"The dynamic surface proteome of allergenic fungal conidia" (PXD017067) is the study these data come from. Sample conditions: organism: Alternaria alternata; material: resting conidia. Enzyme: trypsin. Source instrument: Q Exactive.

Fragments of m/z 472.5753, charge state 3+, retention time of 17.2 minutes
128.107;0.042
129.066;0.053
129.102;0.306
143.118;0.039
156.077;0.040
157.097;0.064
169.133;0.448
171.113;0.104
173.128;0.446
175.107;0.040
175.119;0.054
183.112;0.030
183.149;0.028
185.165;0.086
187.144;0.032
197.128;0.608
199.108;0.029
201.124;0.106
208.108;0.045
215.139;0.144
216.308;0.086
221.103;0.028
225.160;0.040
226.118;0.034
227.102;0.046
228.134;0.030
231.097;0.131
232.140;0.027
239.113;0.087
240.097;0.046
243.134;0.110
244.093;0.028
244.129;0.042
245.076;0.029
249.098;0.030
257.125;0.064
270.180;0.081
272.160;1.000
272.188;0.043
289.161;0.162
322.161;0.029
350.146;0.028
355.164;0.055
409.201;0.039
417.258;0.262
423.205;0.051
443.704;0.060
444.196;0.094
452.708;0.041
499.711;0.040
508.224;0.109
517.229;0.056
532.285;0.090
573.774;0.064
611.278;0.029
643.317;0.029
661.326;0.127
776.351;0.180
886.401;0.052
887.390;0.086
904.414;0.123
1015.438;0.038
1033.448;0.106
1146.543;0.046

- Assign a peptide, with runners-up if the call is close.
  IGVLEQDEDKGGR
P(correct): 0.99

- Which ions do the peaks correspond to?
  175.119 y1 +R, 232.140 y2 +G, 289.161 y3 +G, 417.258 y4 +K, 532.285 y5 +D, 661.326 y6 +E, 776.351 y7 +D, 904.414 y8 +Q, 452.708 y8^2, 1033.448 y9 +E, 517.229 y9^2, 1146.543 y10 +L, 573.774 y10^2, 171.113 b2 +IG, 270.180 b3 +V, 643.317 y6-H2O, 322.161 y6-H2O^2, 886.401 y8-H2O, 887.390 y8-NH3, 443.704 y8-H2O^2, 444.196 y8-NH3^2, 1015.438 y9-H2O, 508.224 y9-H2O^2, 143.118 a2

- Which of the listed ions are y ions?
  y1, y2, y3, y4, y5, y6, y7, y8, y9 and y10.